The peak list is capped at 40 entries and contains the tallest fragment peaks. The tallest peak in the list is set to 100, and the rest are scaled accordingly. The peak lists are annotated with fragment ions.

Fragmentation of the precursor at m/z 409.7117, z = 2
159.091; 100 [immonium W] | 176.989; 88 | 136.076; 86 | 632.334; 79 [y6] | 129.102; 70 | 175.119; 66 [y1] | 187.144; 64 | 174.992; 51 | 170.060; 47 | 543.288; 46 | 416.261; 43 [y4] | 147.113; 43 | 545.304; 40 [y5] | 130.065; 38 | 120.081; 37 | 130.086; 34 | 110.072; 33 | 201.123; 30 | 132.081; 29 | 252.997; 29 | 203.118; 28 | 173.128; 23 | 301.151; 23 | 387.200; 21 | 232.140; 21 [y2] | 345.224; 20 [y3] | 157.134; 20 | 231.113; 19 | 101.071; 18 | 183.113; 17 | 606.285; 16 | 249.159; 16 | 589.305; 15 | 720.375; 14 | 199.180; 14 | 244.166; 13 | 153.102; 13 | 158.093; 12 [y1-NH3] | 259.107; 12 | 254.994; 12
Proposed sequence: WSEALGR
Probability correct: 99%
Close rivals: -
Modifications: none
Chemical formula: C36H55N11O11
Calculated mass: 817.4083 Da
Error: +0.7 ppm
Stretches of unproven order: none

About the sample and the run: In terms of species, the sample is from Drosophila melanogaster. Protease used: trypsin. Instrument and fragmentation method: Q Exactive, HCD.